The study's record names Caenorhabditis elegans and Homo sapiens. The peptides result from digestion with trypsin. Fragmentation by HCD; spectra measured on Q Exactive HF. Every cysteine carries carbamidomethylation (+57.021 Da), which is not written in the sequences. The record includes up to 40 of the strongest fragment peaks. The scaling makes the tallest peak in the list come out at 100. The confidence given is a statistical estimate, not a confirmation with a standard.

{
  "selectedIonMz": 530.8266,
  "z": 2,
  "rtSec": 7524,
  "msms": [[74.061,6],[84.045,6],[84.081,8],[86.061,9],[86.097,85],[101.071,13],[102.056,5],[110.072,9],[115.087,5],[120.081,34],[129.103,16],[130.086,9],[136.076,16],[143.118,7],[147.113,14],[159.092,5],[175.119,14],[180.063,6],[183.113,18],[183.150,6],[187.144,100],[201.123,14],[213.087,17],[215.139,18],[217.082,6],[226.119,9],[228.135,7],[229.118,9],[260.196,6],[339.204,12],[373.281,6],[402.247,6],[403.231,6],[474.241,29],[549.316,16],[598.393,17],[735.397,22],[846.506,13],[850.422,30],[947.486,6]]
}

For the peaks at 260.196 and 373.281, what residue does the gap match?
Observed difference: 113.085. Matching residue: leucine or isoleucine (L/I). Residue mass: 113.084.

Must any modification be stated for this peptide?
No reportable modification.

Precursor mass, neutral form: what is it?
Computed: 1059.639 Da. Method: (m/z − 1.00728) × 2.

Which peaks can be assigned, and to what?
147.11 is y1; 260.20 is y2; 373.28 is y3; 598.39 is y5; 846.51 is y7; 215.14 is b2; 129.10 is y1-H2O; 130.09 is y1-NH3; 74.06 is a1; 187.14 is a2; 226.12 is PQ internal; 339.20 is PQL internal; 84.05 is imm Q-NH3; 84.08 is imm K-NH3; 86.10 is imm L/I; 101.07 is imm Q; 120.08 is imm F

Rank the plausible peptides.
TLFTPQLLK (very high)
Probably mixed in: IPDWFLNR, charge 2, m/z 530.78; its peaks: 175.12 is y1; 402.25 is y3; 549.32 is y4; 735.40 is y5; 850.42 is y6